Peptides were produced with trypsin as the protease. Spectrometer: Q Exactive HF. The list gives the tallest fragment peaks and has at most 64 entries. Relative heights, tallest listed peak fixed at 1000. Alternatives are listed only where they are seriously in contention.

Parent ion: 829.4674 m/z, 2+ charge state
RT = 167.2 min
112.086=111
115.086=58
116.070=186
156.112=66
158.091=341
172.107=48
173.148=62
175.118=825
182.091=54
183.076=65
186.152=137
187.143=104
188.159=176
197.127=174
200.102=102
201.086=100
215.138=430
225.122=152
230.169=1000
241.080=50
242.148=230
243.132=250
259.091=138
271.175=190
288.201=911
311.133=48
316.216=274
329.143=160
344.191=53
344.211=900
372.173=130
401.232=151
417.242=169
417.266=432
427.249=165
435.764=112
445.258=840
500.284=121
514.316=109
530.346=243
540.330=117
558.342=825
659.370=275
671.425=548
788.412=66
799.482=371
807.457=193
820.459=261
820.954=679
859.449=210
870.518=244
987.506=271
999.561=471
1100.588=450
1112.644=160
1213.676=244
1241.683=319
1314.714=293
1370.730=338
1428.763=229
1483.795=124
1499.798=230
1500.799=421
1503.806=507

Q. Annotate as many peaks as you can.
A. 175.118 -> y1 +R; 288.201 -> y2 +L; 417.242 -> y3 +E; 659.370 -> y5 +LE; 788.412 -> y6 +E; 859.449 -> y7 +A; 987.506 -> y8 +Q; 1100.588 -> y9 +L; 1213.676 -> y10 +L; 1314.714 -> y11 +T; 344.211 -> b1 +(tmt)-N; 445.258 -> b2 +T; 558.342 -> b3 +L; 671.425 -> b4 +L; 799.482 -> b5 +Q; 870.518 -> b6 +A; 999.561 -> b7 +E; 1112.644 -> b8 +L; 1241.683 -> b9 +E; 1370.730 -> b10 +E; 158.091 -> y1-NH3; 271.175 -> y2-NH3; 427.249 -> b2-H2O; 540.330 -> b3-H2O; 316.216 -> a1; 417.266 -> a2; 530.346 -> a3; 820.459 -> prec-H2O++; 820.954 -> prec-NH3++; 172.107 -> internal-QA-CO; 183.076 -> internal-AE-H2O; 187.143 -> internal-TL-CO; 197.127 -> internal-TL-H2O; 200.102 -> internal-QA; 201.086 -> internal-AE; 215.138 -> internal-TL; 225.122 -> internal-EL-H2O; 241.080 -> internal-EE-H2O; 242.148 -> internal-LQ; 243.132 -> internal-EL; 259.091 -> internal-EE; 311.133 -> internal-QAE-H2O; 329.143 -> internal-QAE; 372.173 -> internal-ELE; 112.086 -> imm. R-NH3; 230.169 -> whole tag

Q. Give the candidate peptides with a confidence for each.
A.
* (tmt)-NTLLQAELEELR - very high, 99%

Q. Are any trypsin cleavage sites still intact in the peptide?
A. Missed sites: 0.

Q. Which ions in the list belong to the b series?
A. b1, b2, b3, b4, b5, b6, b7, b8, b9 and b10.